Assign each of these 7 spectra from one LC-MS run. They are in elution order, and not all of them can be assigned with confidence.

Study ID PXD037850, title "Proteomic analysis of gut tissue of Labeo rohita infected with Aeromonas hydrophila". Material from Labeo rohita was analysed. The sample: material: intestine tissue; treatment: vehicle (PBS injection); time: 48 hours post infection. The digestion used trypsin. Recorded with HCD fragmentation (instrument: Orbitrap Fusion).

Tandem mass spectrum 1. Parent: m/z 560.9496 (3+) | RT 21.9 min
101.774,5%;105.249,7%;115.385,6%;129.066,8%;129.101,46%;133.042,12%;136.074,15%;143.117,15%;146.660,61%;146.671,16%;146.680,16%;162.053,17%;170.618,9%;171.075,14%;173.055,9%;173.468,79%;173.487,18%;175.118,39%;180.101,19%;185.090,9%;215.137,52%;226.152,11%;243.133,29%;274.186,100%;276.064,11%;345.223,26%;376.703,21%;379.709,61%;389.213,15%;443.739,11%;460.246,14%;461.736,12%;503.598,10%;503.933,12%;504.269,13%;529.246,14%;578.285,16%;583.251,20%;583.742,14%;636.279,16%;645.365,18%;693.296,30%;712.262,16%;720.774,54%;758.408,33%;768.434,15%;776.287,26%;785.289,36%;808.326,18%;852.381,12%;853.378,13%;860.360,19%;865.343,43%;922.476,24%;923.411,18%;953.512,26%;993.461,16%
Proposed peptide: GDAGPKGPDGAP[Oxidation]GKDGLR
Reliability: 0.90
PTMs: oxidation on P12
Calculated monoisotopic mass: 1679.8227 Da
Precursor mass error: +2.5 ppm
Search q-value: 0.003
Precursor neutral mass: 1679.827 Da
Order not fixed by the main ion series: G1-D2, A3-K6, G7-D9, G13-K14, G16-L17
Fragment assignments:
- b2, 173.055
- y1, 175.118
- y3, 345.223
- y7++, 379.709
- y9++, 443.739
- y4, 460.246
- y16+++, 503.598
- y16+++ M+1, 503.933
- y16+++ M+2, 504.269
- y12++, 578.285
- y6, 645.365
- y7, 758.408
- b10, 852.381
- b10 M+1, 853.378
- b11, 923.411

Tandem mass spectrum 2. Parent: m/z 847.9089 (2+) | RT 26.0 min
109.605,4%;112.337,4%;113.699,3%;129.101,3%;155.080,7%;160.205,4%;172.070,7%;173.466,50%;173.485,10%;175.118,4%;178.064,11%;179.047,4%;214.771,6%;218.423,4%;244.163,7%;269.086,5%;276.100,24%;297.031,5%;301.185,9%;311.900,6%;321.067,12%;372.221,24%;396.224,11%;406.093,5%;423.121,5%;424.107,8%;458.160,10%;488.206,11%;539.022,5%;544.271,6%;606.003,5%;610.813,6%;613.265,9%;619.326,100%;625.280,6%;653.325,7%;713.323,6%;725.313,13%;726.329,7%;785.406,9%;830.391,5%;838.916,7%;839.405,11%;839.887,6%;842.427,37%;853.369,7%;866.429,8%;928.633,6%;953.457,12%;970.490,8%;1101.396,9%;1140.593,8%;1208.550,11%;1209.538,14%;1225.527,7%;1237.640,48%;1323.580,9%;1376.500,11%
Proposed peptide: GNNGDPGLQGP[Oxidation]KGDAGPK
Reliability: 0.75
Lower-ranked matches: another sequence or form (confidence 0.25)
Precursor neutral mass: 1693.803 Da
Fragment assignments:
- y1-H2O, 129.101
- internal-PG, 155.080
- b2, 172.070
- y2, 244.163
- b3-NH3, 269.086
- y3, 301.185
- y4, 372.221
- b5, 458.160
- y6, 544.271
- y13-NH3++, 610.813
- y13++, 619.326
- b8, 725.313
- b16++, 726.329
- y8, 785.406
- y9, 842.427
- b9, 853.369
- y10-NH3, 953.457
- y10, 970.490
- y12, 1140.593
- b13, 1208.550
- y13, 1237.640
- b14, 1323.580

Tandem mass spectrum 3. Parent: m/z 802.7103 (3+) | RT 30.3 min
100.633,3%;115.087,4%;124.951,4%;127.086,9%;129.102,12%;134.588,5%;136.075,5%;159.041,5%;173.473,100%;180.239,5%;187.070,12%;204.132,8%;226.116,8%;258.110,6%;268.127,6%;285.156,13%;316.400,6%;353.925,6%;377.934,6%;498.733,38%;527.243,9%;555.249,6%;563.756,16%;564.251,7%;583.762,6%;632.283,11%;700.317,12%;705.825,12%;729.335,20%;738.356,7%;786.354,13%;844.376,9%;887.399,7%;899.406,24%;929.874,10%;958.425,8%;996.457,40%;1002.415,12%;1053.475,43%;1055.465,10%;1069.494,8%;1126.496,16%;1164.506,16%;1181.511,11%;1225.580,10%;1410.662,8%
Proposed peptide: GEAGAKGESGPQGVQGPP[Oxidation]GPP[Oxidation]GEEGK
Reliability: 0.75
Lower-ranked matches: another sequence or form (confidence 0.25)
Precursor neutral mass: 2405.109 Da
Fragment assignments:
- y1-H2O, 129.102
- b2, 187.070
- y2, 204.132
- internal-PQ, 226.116
- b3, 258.110
- internal-GPP[Oxidation], 268.127
- internal-QGV, 285.156
- y10++, 498.733
- y11++, 527.243
- b13-NH3++, 555.249
- b13++, 563.756
- y6, 632.283
- b8, 700.317
- b16++, 705.825
- y7, 729.335
- y8, 786.354
- b10, 844.376
- y9, 899.406
- y10, 996.457
- y11, 1053.475
- b12, 1069.494
- b13, 1126.496
- y12-NH3, 1164.506
- b14, 1225.580
- b16, 1410.662

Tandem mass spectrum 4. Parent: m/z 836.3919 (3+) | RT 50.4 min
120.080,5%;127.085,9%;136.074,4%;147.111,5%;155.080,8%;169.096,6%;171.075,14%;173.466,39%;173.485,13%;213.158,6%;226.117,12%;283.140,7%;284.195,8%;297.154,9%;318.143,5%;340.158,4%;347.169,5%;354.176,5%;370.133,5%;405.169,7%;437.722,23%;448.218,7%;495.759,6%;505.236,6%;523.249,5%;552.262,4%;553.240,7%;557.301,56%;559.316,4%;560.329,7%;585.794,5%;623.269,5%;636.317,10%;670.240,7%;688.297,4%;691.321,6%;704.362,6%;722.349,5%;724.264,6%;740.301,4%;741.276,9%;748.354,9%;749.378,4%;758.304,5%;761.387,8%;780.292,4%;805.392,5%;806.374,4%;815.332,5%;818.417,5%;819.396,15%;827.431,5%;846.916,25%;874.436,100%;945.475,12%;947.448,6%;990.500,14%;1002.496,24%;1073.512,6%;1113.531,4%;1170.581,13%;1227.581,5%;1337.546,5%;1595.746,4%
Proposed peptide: GNDGNTGAAGPP[Oxidation]GPTGPAGAP[Oxidation]GFPGGAGAK
Reliability: 0.35
Lower-ranked matches: another sequence or form (confidence 0.65)
Precursor neutral mass: 2506.154 Da
Fragment assignments:
- Imm-F, 120.080
- internal-GP-CO, 127.085
- y1, 147.111
- internal-GP, 155.080
- internal-PA, 169.096
- internal-P[Oxidation]G, 171.075
- internal-AGP, 226.117
- internal-GPAG, 283.140
- internal-AAGP, 297.154
- internal-P[Oxidation]GF, 318.143
- internal-PGGAG, 340.158
- y10++, 437.722
- internal-PP[Oxidation]GPTG, 523.249
- y7, 557.301
- y14++, 585.794
- b8-NH3, 670.240
- y8, 704.362
- b9-H2O, 740.301
- b9-NH3, 741.276
- b9, 758.304
- y9, 761.387
- b10, 815.332
- y20++, 846.916
- y10, 874.436
- y11, 945.475
- y12, 1002.496
- y26-H2O++, 1073.512
- y14, 1170.581

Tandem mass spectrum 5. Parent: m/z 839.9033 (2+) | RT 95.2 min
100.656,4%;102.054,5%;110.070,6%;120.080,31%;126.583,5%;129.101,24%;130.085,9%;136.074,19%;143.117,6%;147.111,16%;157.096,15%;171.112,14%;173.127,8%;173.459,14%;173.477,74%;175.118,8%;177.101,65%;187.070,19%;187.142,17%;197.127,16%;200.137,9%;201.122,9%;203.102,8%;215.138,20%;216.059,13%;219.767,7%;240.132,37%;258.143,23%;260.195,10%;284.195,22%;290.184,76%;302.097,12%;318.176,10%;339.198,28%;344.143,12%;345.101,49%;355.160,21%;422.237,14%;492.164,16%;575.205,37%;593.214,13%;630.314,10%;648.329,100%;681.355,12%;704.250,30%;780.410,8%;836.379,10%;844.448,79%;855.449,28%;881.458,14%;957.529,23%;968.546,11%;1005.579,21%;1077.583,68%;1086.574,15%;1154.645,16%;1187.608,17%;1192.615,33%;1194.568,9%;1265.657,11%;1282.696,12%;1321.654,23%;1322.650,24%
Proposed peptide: [Carbamyl]-DGEFTELPVPEQFK
Reliability: 0.85
Lower-ranked matches: another sequence or form (confidence 0.15)
PTMs: carbamylation on the N-terminus
Calculated monoisotopic mass: 1677.7886 Da
Precursor mass error: +2.0 ppm
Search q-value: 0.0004
Source protein: Adenylyl cyclase-associated protein (H4Q32_006205, A0ABQ8LQF4)
Protein positions: 452-465
Precursor neutral mass: 1677.792 Da
Order not fixed by the main ion series: D1-G2, P8-V9, P10-E11, Q12-F13
Fragment assignments:
- Imm-E, 102.054
- Imm-F, 120.080
- y1-H2O, 129.101
- y1-NH3, 130.085
- y1, 147.111
- b2, 216.059
- b3, 345.101
- internal-PEQ, 355.160
- y3, 422.237
- b4, 492.164
- b5-H2O, 575.205
- b5, 593.214
- y5-H2O, 630.314
- y5, 648.329
- b6-H2O, 704.250
- y7, 844.448
- y8, 957.529
- y9, 1086.574
- y10, 1187.608

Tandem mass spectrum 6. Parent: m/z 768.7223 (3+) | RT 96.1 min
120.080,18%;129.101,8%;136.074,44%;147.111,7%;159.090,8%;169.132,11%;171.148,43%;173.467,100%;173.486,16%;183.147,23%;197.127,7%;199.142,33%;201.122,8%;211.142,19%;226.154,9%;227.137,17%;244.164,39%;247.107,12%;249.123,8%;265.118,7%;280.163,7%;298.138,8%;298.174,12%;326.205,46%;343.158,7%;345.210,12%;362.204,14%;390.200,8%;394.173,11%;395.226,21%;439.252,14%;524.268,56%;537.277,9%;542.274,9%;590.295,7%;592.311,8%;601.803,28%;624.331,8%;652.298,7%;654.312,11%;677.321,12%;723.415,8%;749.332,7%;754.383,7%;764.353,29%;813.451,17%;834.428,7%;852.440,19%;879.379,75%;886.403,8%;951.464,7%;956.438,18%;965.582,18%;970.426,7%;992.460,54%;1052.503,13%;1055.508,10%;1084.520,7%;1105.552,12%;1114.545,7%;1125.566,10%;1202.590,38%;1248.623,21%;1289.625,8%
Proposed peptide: VPMAASQEAAVPVTWIDAFSGR via the M+1 peak
Reliability: 0.85
Lower-ranked matches: another sequence or form (confidence 0.15)
PTMs: none
Calculated monoisotopic mass: 2302.1416 Da
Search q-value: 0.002
Precursor neutral mass: 2303.145 Da (M+1 peak)
Order not fixed by the main ion series: V1-P2, M3-A10, P12-V13, W15-I16, A18-R22
Fragment assignments:
- Imm-F, 120.080
- Imm-W, 159.090
- a2, 169.132
- b2, 197.127
- y5, 537.277
- y6, 652.298
- y8, 951.464
- b10, 956.438
- y9, 1052.503
- b11, 1055.508
- y11, 1248.623

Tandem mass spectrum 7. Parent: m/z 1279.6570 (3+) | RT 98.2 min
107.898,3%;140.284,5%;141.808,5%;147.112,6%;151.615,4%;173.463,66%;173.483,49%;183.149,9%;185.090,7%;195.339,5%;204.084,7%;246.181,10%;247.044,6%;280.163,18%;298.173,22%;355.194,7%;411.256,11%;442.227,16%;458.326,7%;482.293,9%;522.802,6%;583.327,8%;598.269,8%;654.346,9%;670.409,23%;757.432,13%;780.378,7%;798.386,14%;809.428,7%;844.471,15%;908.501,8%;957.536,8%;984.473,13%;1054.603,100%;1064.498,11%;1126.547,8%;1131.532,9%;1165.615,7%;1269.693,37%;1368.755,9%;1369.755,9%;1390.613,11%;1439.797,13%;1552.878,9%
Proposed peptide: GSPLSPTSAWFGDSPLSEGNPSILAVSQPISSPDIVVK
Reliability: 0.90
PTMs: none
Calculated monoisotopic mass: 3835.9520 Da
Precursor mass error: -0.7 ppm
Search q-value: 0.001
Source protein: Fermitin family-like protein (ROHU_036487, A0A498N232)
Protein positions: 196-233
Precursor neutral mass: 3835.949 Da
Order not fixed by the main ion series: G1-L4, P6-A9, G12-S14, P15-I23, S27-Q28, P29-I30, P33-D34, I35-V36
Fragment assignments:
- y1, 147.112
- internal-SP, 185.090
- y2, 246.181
- internal-SPL-H2O, 280.163
- internal-SPL, 298.173
- b4, 355.194
- internal-PSIL, 411.256
- b5, 442.227
- y4, 458.326
- internal-PSILA, 482.293
- y11-NH3++, 583.327
- y6, 670.409
- y7, 757.432
- b9-H2O, 780.378
- b9, 798.386
- y8, 844.471
- b10, 984.473
- y10, 1054.603
- b11, 1131.532
- y12, 1269.693
- y13, 1368.755
- y13 M+1, 1369.755
- b14, 1390.613
- y14, 1439.797
- y15, 1552.878